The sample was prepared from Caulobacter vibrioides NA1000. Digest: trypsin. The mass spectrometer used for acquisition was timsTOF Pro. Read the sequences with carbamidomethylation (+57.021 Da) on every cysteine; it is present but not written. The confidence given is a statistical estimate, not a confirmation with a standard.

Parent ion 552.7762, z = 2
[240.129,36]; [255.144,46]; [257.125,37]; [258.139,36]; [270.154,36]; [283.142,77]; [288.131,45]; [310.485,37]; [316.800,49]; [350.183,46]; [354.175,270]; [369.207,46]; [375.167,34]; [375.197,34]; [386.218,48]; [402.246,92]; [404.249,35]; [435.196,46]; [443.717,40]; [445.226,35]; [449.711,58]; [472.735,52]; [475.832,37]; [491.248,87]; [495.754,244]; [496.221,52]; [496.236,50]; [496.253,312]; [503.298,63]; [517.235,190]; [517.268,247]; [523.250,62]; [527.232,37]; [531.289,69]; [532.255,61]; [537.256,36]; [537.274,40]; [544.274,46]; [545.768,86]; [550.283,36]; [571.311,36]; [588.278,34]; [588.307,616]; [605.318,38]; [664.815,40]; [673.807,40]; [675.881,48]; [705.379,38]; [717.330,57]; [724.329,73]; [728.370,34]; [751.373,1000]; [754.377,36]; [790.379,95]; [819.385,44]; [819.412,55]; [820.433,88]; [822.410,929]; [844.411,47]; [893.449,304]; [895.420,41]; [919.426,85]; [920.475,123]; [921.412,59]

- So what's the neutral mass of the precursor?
  M = (m/z − 1.00728) × 2 = 1103.538 Da.

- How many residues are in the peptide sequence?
  11 amino acid residues.

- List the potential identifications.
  {"GGPAAYADNIR": 0.99}

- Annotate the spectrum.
  a4 at 255.144 | b4 at 283.142 | b5 at 354.175 | y3 at 402.246 | y9++ at 495.754 | b6 at 517.235 | y4 at 517.268 | b7 at 588.278 | y5 at 588.307 | y6 at 751.373 | y7 at 822.410 | y8 at 893.449

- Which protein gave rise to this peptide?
  Ribulose-phosphate 3-epimerase (rpe, A0A0H3C4H5), residues 204 to 214.

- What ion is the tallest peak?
  The peak at m/z 751.373 is y6: the last 6 residues (YADNIR), charge 1+.

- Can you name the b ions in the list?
  b4, b5, b6 and b7.

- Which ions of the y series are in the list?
  y3, y4, y5, y6, y7, y8 and y9.